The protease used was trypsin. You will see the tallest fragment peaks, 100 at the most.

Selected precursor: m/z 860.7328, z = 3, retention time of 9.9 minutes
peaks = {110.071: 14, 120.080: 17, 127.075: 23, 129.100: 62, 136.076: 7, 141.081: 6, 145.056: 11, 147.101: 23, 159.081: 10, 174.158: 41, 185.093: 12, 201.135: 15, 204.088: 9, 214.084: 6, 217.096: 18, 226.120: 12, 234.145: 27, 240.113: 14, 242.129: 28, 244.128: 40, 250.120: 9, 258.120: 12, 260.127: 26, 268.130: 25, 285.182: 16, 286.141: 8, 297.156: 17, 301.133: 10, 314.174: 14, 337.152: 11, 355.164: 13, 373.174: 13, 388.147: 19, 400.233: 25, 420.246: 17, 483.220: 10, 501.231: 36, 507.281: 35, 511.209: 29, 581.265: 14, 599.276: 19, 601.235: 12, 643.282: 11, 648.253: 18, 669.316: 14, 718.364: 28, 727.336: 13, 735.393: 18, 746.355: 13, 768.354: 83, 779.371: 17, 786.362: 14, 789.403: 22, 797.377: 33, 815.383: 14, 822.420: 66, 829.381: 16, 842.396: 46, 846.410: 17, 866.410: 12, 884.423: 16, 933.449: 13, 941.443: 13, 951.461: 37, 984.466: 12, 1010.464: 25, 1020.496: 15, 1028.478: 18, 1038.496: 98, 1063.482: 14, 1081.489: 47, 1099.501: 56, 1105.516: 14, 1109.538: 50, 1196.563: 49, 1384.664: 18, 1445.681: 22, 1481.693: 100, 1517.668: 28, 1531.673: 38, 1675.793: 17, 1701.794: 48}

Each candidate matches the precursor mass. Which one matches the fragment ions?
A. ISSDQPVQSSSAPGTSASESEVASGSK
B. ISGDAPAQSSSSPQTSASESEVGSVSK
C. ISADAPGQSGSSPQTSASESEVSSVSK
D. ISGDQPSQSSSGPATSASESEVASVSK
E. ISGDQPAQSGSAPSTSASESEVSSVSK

The answer is ISGDQPAQSGSAPSTSASESEVSSVSK, option E. Matched b and y ions: 1 for A, 3 for B, 10 for C, 6 for D and 19 for E.

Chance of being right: 99%
Peaks accounted for: y2 +SK at 234.145, y4 +SV at 420.246, y5 +S at 507.281, y7 +EV at 735.393, y8 +S at 822.420, y9 +E at 951.461, y10 +S at 1038.496, y11 +A at 1109.538, y14 +STS at 1384.664, y15 +P at 1481.693, b4 at 373.174, b5 +Q at 501.231, b7 +PA at 669.316, b8 +Q at 797.377, b9 +S at 884.423, b10 +G at 941.443, b11 +S at 1028.478, b12 +A at 1099.501, b13 +P at 1196.563, y7-NH3 at 718.364, y9-H2O at 933.449, y10-H2O at 1020.496, y16-NH3²⁺ at 768.354, b4-H2O at 355.164, b5-H2O at 483.220, b6-NH3 at 581.265, b8-H2O at 779.371, b9-H2O at 866.410, b11-H2O at 1010.464, b12-H2O at 1081.489, int PS at 185.093, int QP at 226.120, int TSA at 260.127, int PST-H2O at 268.130, int PST at 286.141, int QPA at 297.156, int SGDQ at 388.147